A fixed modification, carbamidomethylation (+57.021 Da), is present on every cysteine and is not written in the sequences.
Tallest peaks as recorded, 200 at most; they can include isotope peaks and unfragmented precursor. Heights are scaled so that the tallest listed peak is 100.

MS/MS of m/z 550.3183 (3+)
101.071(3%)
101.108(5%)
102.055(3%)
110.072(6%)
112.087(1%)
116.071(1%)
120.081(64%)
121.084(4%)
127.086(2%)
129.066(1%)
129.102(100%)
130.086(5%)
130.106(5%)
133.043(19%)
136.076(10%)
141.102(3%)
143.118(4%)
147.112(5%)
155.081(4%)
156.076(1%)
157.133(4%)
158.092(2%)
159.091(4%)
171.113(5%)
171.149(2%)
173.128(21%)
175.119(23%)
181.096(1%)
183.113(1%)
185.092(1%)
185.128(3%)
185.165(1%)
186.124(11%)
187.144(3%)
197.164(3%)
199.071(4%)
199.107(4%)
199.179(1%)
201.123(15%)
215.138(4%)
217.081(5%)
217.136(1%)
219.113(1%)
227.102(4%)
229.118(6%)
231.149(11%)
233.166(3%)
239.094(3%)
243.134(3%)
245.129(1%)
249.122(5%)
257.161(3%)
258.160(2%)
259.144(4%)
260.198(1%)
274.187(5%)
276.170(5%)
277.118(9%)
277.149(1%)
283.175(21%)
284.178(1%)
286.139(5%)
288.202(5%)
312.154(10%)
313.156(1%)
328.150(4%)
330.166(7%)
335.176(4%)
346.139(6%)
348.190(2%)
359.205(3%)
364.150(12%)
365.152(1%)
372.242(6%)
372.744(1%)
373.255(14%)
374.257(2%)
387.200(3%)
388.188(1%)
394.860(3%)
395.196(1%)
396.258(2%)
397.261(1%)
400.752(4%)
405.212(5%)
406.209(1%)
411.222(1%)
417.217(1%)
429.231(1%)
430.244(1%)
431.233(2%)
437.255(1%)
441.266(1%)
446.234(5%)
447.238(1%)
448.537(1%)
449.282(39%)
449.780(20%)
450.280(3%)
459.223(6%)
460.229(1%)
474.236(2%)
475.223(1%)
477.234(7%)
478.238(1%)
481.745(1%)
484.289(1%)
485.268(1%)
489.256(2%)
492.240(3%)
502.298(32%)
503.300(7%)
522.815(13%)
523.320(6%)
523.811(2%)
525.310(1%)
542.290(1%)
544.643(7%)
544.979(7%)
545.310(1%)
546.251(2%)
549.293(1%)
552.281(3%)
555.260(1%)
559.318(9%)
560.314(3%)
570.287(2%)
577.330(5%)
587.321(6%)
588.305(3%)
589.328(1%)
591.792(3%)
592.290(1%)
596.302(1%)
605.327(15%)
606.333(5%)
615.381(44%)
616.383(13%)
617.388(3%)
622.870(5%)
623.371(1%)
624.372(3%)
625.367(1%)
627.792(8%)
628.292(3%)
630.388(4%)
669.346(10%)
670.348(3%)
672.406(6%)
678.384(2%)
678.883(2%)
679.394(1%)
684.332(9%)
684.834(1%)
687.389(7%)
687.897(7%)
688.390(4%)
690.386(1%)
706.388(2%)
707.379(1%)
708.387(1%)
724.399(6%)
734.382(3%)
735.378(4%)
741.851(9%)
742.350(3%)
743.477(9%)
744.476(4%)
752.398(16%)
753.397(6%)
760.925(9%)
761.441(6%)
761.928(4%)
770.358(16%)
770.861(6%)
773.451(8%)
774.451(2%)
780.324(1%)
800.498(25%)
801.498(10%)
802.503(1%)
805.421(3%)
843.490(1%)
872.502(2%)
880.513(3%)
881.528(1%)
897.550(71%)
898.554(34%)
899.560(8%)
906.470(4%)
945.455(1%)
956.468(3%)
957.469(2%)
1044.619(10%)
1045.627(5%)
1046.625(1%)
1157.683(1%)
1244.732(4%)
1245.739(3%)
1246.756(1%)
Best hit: KFESLFPGKLEVVR
Assignment confidence: 0.99
PTMs: none; Mass error: -1.1 ppm; Bonds covered: 13 of 13; Protein match: Protein flightless-1 homolog (Flii, Q9JJ28); Protein positions: 1009-1022; Order not fixed by the main ion series: none
Labelled peaks:
mz,ion
175.119,y1
274.187,y2
373.255,y3
502.298,y4
615.381,y5
743.477,y6
372.242,y6++
800.498,y7
400.752,y7++
897.550,y8
449.282,y8++
1044.619,y9
522.815,y9++
1244.732,y11
622.870,y11++
687.389,y12++
760.925,y13++
276.170,b2
405.212,b3
492.240,b4
605.327,b5
752.398,b6
906.470,b8
158.092,y1-NH3
257.161,y2-NH3
484.289,y4-H2O
485.268,y4-NH3
678.384,y12-H2O++
678.883,y12-NH3++
258.160,b2-H2O
259.144,b2-NH3
387.200,b3-H2O
388.188,b3-NH3
474.236,b4-H2O
475.223,b4-NH3
587.321,b5-H2O
588.305,b5-NH3
734.382,b6-H2O
101.108,a1
577.330,a5
724.399,a6
544.643,precursor-NH3+++
127.086,int. PG-CO
155.081,int. PG
173.128,int. SL-CO
183.113,int. SL-H2O
186.124,int. GK
199.071,int. ES-H2O
201.123,int. SL
215.138,int. LE-CO
217.081,int. ES
229.118,int. EV
243.134,int. LE
245.129,int. FP
249.122,int. FE-CO
277.118,int. FE
283.175,int. PGK
312.154,int. ESL-H2O
330.166,int. ESL
346.139,int. FES-H2O
348.190,int. SLF
364.150,int. FES
396.258,int. PGKL
430.244,int. FPGK
477.234,int. FESL
624.372,int. PGKLEV
102.055,imm E
112.087,imm R-NH3
120.081,imm F
121.084,imm F isotope
284.178,int. PGK isotope
313.156,int. ESL-H2O isotope
365.152,int. FES isotope
372.744,y6++ isotope
374.257,y3 isotope
449.780,y8++ isotope
450.280,y8++ 2nd isotope
478.238,int. FESL isotope
503.300,y4 isotope
523.320,y9++ isotope
544.979,precursor-NH3+++ isotope
545.310,precursor-NH3+++ 2nd isotope
606.333,b5 isotope
616.383,y5 isotope
617.388,y5 2nd isotope
623.371,y11++ isotope
744.476,y6 isotope
753.397,b6 isotope
801.498,y7 isotope
802.503,y7 2nd isotope
898.554,y8 isotope
899.560,y8 2nd isotope
1045.627,y9 isotope
1046.625,y9 2nd isotope
1245.739,y11 isotope

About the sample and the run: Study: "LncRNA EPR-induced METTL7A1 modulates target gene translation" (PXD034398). Source species: Mus musculus. Proteins were cut into peptides with trypsin. Run on Q Exactive.